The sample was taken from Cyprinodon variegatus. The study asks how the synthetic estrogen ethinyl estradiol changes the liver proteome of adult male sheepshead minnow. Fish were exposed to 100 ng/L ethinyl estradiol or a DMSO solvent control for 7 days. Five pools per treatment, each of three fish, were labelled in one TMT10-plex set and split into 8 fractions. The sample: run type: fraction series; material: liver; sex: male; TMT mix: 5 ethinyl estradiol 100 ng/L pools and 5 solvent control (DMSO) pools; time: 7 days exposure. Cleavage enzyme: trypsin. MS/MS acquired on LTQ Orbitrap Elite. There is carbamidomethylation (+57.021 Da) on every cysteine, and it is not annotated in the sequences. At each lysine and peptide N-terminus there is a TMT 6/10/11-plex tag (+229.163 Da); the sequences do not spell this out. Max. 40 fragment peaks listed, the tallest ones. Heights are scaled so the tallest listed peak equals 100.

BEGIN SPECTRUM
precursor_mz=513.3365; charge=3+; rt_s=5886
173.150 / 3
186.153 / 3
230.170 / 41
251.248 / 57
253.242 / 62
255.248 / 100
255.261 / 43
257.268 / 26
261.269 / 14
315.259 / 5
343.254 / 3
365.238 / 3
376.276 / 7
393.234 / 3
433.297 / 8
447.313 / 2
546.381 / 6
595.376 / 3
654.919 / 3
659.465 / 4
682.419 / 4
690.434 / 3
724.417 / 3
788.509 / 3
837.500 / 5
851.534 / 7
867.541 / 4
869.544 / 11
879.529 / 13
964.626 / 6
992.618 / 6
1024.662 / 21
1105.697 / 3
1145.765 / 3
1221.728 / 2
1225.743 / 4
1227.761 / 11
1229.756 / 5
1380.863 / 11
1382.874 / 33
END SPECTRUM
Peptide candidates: {"YKELLGK": "probable"}
Error: +1.9 ppm
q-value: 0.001
Peak labels: {"whole tag": 230.170, "a1": 365.238, "y1": 376.276, "b1": 393.234, "y2": 433.297, "y3": 546.381, "y4": 659.465, "y5": 788.509, "a3": 851.534, "b3": 879.529, "a4": 964.626, "b4": 992.618, "b5": 1105.697, "y6": 1145.765}